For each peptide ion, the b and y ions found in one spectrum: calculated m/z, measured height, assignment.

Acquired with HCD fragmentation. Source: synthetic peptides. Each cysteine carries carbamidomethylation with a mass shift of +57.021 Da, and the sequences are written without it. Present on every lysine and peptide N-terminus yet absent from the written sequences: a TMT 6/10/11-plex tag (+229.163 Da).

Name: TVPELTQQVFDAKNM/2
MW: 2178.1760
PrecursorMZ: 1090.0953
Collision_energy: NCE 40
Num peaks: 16
331.218 100 b1
430.286 52 b2
621.359 11 y3
656.382 20 b4
692.396 29 y4
769.466 7 b5
807.423 7 y5
870.513 4 b6
954.492 10 y6
998.572 3 b7
1015.570 1 b14^2
1053.560 4 y7
1126.631 4 b8
1181.619 2 y8
1225.699 1 b9
1487.794 1 b11

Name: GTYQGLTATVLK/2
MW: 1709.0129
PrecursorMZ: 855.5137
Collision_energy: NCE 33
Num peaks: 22
287.192 19 b1
376.276 100 y1
388.239 35 b2
489.360 69 y2
551.303 35 b3
588.428 30 y3
679.361 55 b4
689.476 36 y4
736.383 34 b5
760.513 35 y5
849.467 49 b6
861.561 52 y6
950.514 28 b7
974.645 12 y7
1021.552 24 b8
1031.666 40 y8
1122.599 26 b9
1159.725 16 y9
1221.668 18 b10
1322.788 9 y10
1334.752 21 b11
1423.836 4 y11

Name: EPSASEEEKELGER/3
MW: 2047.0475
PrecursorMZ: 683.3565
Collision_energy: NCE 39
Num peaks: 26
175.119 63 y1
304.162 3 y2
359.213 100 b1
361.183 9 y3
456.266 3 b2
474.267 24 y4
480.787 16 y6^2
543.298 4 b3
545.309 10 y7^2
603.310 3 y5
609.830 9 y8^2
614.335 7 b4
674.351 2 y9^2
701.367 4 b5
717.867 3 y10^2
723.380 6 b9^2
753.386 4 y11^2
787.901 14 b10^2
796.902 5 y12^2
830.409 6 b6
844.443 3 b11^2
845.428 54 y13^2
872.954 4 b12^2
937.475 11 b13^2
959.452 3 b7
1088.495 1 b8

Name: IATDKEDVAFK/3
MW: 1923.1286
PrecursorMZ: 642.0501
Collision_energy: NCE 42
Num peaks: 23
343.254 58 b1
376.276 57 y1
414.291 33 b2
494.316 3 b5^2
515.339 13 b3
523.344 41 y2
558.837 10 b6^2
594.381 48 y3
616.350 100 b7^2
630.366 59 b4
647.892 35 y7^2
665.885 14 b8^2
693.450 47 y4
701.403 17 b9^2
705.406 5 y8^2
755.930 10 y9^2
774.937 4 b10^2
791.448 20 y10^2
808.477 15 y5
937.519 10 y6
1231.693 7 b7
1330.762 3 b8
1409.804 2 y8

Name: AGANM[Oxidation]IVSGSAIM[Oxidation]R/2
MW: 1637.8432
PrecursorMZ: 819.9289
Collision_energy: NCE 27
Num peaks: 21
175.119 76 y1
301.207 100 b1
322.154 10 y2
358.229 26 b2
429.266 59 b3
506.276 7 y4
543.309 39 b4
593.308 6 y5
650.329 24 y6
690.344 24 b5
737.361 41 y7
803.428 39 b6
836.429 30 y8
902.497 36 b7
949.514 9 y9
989.529 10 b8
1133.582 7 b10
1204.619 10 b11
1210.592 15 y11
1317.703 10 b12
1338.650 10 y13

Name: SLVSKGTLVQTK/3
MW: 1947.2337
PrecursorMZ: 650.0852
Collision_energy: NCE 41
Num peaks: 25
317.202 90 b1
376.276 87 y1
430.286 83 b2
477.323 77 y2
487.326 20 b5^2
515.837 23 b6^2
529.355 77 b3
566.361 100 b7^2
605.382 87 y3
616.387 27 b4
622.903 83 b8^2
666.934 13 y8^2
672.437 47 b9^2
704.450 53 y4
710.450 27 y9^2
736.466 33 b10^2
759.985 17 y10^2
786.990 10 b11^2
816.527 23 y11^2
817.534 33 y5
918.582 7 y6
975.604 37 y7
1131.714 7 b7
1244.798 7 b8
1343.866 3 b9

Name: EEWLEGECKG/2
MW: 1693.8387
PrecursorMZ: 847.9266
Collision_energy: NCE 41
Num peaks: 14
359.213 56 b1
433.297 16 y2
488.255 100 b2
593.328 29 y3
674.335 55 b3
722.370 8 y4
779.392 37 y5
787.419 25 b4
908.435 22 y6
916.461 19 b5
973.483 10 b6
1021.519 11 y7
1102.525 7 b7
1207.598 6 y8

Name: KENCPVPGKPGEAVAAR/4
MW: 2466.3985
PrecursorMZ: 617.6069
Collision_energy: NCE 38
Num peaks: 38
175.119 29 y1
246.156 2 y2
294.218 5 b1^2
317.193 3 y3
358.739 13 b2^2
385.711 2 y8^2
415.760 17 b3^2
416.262 8 y4
427.921 3 y11^3
487.299 11 y5
495.776 56 b4^2
544.302 21 b5^2
564.340 5 y9^2
566.671 17 b9^3
587.428 3 b1
592.851 5 y10^2
593.836 48 b6^2
616.341 2 y6
641.377 100 y11^2
661.043 9 b12^3
670.873 1 b8^2
673.363 6 y7
684.722 11 b13^3
690.912 5 y12^2
716.471 1 b2
717.745 7 b14^3
739.438 16 y13^2
741.424 8 b15^3
765.103 7 b16^3
770.416 46 y8
819.453 2 y14^2
830.514 3 b3
876.475 1 y15^2
990.544 3 b4
1184.695 1 y10
1186.665 3 b6
1281.748 7 y11
1283.718 2 b7

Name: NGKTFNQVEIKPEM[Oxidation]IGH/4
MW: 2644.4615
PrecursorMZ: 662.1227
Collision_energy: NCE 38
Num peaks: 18
156.077 100 y1
213.098 48 y2
326.182 6 y3
344.213 5 b1
379.750 7 b3^2
430.274 14 b4^2
503.808 14 b5^2
560.829 25 b6^2
624.859 51 b7^2
649.726 54 b11^3
674.393 21 b8^2
699.313 6 y6
725.091 38 b13^3
738.914 38 b9^2
774.103 6 b14^3
795.456 12 b10^2
830.805 3 b16^3
1120.651 3 b6